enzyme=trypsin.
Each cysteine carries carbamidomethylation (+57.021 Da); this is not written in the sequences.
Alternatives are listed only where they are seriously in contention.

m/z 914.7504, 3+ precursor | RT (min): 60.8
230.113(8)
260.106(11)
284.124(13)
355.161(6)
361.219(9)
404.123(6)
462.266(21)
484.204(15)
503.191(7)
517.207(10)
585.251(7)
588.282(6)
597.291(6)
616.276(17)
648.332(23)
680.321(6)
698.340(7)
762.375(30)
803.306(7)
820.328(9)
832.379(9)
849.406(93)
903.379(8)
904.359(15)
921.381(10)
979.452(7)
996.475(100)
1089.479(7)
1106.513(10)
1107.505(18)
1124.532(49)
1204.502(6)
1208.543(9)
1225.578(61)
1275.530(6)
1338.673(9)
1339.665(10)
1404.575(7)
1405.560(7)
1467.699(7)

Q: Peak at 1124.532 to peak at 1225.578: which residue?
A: With a residue mass of 101.048, threonine (T) matches the gap of 101.046.

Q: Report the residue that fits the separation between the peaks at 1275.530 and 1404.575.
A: The spacing of 129.045 matches glutamate (E), whose residue mass is 129.043.

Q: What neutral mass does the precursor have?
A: The m/z less the proton mass (1.00728), all multiplied by 3, is 2741.229 Da.

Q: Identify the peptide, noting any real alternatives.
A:
1. VCENLGM[+15.9949]TPADAELTQFSNGETSVR, probability 99%

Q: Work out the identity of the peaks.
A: 230.113 int. TQ, 260.106 b(2), 284.124 int. PAD, 355.161 int. PADA, 361.219 y(3), 404.123 int. CEN, 462.266 y(4), 484.204 int. PADAE, 503.191 b(4), 517.207 int. CENL, 588.282 a(5), 597.291 int. PADAEL, 616.276 b(5), 648.332 y(6), 762.375 y(7), 803.306 b(7)-NH3, 820.328 b(7), 832.379 y(8)-NH3, 849.406 y(8), 904.359 b(8)-NH3, 921.381 b(8), 979.452 y(9)-NH3, 996.475 y(9), 1089.479 b(10), 1106.513 y(10)-H2O, 1107.505 y(10)-NH3, 1124.532 y(10), 1204.502 b(11), 1208.543 y(11)-NH3, 1225.578 y(11), 1275.530 b(12), 1338.673 y(12), 1339.665 y(12)+i, 1404.575 b(13), 1467.699 y(13)

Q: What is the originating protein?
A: Ribose-phosphate pyrophosphokinase 1 (SMACR_01739, A0A8S9A267), residues 19 to 43.

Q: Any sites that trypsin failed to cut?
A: Zero.

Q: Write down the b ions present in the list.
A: b2, b4, b5, b7, b8, b10, b11, b12 and b13.

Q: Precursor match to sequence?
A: The calculated m/z is 914.7497, so the error is +0.8 ppm.